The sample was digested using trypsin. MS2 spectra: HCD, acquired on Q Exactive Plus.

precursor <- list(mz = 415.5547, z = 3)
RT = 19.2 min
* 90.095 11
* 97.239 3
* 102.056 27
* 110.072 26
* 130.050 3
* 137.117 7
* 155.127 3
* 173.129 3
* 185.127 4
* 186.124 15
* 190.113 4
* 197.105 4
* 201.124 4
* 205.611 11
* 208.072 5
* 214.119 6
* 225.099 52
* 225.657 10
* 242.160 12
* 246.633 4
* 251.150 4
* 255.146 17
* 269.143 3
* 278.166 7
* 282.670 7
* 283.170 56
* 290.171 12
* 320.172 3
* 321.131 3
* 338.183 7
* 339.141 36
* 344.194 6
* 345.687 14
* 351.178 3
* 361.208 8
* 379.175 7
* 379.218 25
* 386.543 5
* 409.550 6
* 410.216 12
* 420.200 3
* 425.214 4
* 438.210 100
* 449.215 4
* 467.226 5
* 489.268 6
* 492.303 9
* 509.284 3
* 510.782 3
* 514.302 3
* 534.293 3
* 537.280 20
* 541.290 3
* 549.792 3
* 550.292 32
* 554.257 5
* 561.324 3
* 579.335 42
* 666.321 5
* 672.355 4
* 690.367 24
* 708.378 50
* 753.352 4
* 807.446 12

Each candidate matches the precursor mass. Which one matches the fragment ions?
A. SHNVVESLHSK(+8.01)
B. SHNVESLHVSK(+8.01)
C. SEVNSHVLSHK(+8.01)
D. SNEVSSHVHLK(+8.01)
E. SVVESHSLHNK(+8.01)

A, i.e. SHNVVESLHSK(+8.01). b and y ions with a match: 17 for A, 7 for B, 5 for C, 1 for D and 1 for E.

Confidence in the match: almost certain
Matched peaks: 102.056 imm E, 110.072 imm H, 137.117 y1-H2O, 155.127 y1, 173.129 SL-CO internal, 186.124 NV-CO internal, 190.113 y3²⁺, 197.105 a2, 201.124 SL internal, 214.119 NV internal, 225.099 b2, 242.160 y2, 251.150 LH internal, 269.143 b5²⁺, 290.171 y5²⁺, 320.172 SLH-H2O internal, 321.131 b3-H2O, 338.183 SLH internal, 339.141 b3, 345.687 y6-H2O²⁺, 351.178 HNV internal, 361.208 y3-H2O, 379.218 y3, 386.543 y10³⁺, 409.550 p-H2O³⁺, 410.216 a4, 420.200 b4-H2O, 425.214 b8-NH3²⁺, 438.210 b4, 467.226 ESLH internal, 492.303 y4, 509.284 a5, 510.782 y9²⁺, 537.280 b5, 561.324 y5-H2O, 579.335 y5, 666.321 b6, 690.367 y6-H2O, 708.378 y6, 753.352 b7, 807.446 y7